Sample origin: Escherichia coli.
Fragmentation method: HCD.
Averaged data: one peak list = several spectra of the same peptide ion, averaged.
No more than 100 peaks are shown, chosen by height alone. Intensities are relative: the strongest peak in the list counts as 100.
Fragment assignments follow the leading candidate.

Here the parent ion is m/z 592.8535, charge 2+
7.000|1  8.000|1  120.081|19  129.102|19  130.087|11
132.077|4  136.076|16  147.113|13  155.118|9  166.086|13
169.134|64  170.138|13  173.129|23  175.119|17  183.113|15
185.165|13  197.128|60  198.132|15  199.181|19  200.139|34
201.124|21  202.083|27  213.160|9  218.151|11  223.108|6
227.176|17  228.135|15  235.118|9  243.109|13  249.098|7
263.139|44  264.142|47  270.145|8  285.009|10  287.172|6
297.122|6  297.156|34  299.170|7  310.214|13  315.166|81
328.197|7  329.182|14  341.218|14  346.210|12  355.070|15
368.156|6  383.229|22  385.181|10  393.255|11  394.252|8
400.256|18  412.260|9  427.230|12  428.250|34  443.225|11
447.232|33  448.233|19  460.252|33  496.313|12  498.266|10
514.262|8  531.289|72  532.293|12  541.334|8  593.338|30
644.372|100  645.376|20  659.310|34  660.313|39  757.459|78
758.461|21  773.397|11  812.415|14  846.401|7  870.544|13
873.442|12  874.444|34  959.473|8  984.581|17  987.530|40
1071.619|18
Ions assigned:
- 147.113: y1
- 218.151: y2
- 346.210: y3
- 460.252: y4
- 531.289: y5
- 644.372: y6
- 757.459: y7
- 870.544: y8
- 984.581: y9
- 1071.619: y10
- 201.124: b2
- 315.166: b3
- 428.250: b4
- 541.334: b5
- 129.102: y1-H2O
- 130.087: y1-NH3
- 200.139: y2-H2O
- 328.197: y3-H2O
- 329.182: y3-NH3
- 443.225: y4-NH3
- 514.262: y5-NH3
- 183.113: b2-H2O
- 297.156: b3-H2O
- 173.129: a2
- 287.172: a3
- 400.256: a4
- 199.181: int. LL-CO
- 202.083: int. SN
- 227.176: int. LL
- 228.135: int. NL
- 243.109: int. NQ
- 299.170: int. LAN
- 341.218: int. NLL
- 385.181: int. ANQA
- 412.260: int. LLAN
- 427.230: int. LANQ
- 532.293: y5 M+1
- 645.376: y6 M+1
- 758.461: y7 M+1
Leading candidate: ISNLLLANQAK
How sure: 99%
Modifications: none
Formula: C52H93N15O16
Theoretical neutral mass: 1183.6925 Da
Intensity explained: 54%
Cleavages seen: 10 of 10